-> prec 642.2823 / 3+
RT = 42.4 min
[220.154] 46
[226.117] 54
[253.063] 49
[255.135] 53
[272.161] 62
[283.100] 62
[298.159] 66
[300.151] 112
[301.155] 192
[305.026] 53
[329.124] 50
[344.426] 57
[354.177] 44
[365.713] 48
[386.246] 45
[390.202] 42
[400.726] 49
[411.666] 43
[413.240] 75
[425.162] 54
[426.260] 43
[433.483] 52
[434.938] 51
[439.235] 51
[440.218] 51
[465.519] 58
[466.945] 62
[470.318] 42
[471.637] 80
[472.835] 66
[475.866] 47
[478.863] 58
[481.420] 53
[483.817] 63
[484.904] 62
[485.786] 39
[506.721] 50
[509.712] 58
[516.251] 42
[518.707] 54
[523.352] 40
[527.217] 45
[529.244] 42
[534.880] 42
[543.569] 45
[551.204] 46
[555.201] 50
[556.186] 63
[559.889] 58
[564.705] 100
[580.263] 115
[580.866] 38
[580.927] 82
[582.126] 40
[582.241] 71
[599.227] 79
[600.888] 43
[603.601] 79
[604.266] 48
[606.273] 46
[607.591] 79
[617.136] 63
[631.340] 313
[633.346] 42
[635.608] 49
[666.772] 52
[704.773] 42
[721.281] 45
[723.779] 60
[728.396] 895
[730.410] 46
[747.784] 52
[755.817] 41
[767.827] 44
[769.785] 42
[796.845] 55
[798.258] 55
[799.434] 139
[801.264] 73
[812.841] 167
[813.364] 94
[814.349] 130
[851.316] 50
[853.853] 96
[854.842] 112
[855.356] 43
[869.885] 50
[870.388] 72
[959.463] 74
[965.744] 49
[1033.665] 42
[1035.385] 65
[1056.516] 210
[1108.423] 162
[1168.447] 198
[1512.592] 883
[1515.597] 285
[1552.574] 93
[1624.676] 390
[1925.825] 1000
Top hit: DALIAEM(ox)APC(cam)APGAIGDAK with a calcium ion in place of two protons (+37.947 Da) (unlocalised) - very likely, 90%
Protein's organism: Caulobacter vibrioides | Measured neutral mass: 1923.825 Da
Fragment matches:
internal-APG: 226.117
a3: 272.161
b3: 300.151
y4: 390.202
b4: 413.240
y17+++: 580.263
y7: 631.340
y14++: 721.281
y8: 728.396
y9: 799.434
y16++: 813.364
b8-H2O: 851.316
y17++: 869.885
y17++ 13C: 870.388
y10: 959.463
y11: 1056.516
b10-H2O: 1108.423
y15: 1512.592

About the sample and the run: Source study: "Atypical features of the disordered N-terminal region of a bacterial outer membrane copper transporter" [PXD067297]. This one is from Caulobacter vibrioides NA1000. Sample details: strain: NA1000; medium: PYE. Cleavage enzyme: trypsin. The data come from timsTOF Pro.